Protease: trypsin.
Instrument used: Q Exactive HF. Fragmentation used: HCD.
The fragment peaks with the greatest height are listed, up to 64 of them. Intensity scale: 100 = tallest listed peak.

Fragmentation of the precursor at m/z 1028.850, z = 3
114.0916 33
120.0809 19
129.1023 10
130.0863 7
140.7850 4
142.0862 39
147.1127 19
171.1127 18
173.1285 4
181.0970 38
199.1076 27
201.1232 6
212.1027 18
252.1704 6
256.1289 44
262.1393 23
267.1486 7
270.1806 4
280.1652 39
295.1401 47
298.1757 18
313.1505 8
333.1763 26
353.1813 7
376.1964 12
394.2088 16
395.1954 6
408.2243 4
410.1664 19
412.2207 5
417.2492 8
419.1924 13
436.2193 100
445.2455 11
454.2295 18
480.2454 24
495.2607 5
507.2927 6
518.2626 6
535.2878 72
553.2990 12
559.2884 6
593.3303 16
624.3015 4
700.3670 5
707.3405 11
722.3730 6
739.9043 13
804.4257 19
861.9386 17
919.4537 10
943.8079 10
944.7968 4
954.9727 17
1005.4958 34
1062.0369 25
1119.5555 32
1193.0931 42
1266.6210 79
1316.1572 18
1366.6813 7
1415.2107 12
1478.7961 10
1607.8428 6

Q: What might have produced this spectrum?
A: [+42.0106]-VNPTVFFDITADDEPLGRVSFELFADK
How sure: confident, 99%

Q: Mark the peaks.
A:
mz,ion
436.2193,b4-H2O
1266.6210,y22 2+
535.2878,b5-H2O
295.1401,int NPT-H2O
256.1289,b2
1193.0931,y21 2+
142.0862,b1
280.1652,int PTV-H2O
181.0970,int PT-H2O
1005.4958,y18 2+
114.0916,a1
1119.5555,y20 2+
199.1076,int PT
333.1763,y3
1062.0369,y19 2+
480.2454,y4
262.1393,y2
120.0809,imm. F
804.4257,y14 2+
147.1127,y1
171.1127,int LG
212.1027,int NP
454.2295,b4
1316.1572,y23 2+
298.1757,int PTV
861.9386,y15 2+
954.9727,y17 2+
593.3303,y5
739.9043,y13 2+
1415.2107,y25 2+
553.2990,b5
445.2455,int PTVF
707.3405,int PTVFFD
919.4537,y16 2+
129.1023,y1-H2O
1478.7961,y13
943.8079,y25 3+
313.1505,int NPT
130.0863,y1-NH3
353.1813,b3
1366.6813,y24 2+
722.3730,y6
1607.8428,y14
201.1232,int TV
495.2607,int TVFF
700.3670,b6
412.2207,int NPTV
173.1285,int TV-CO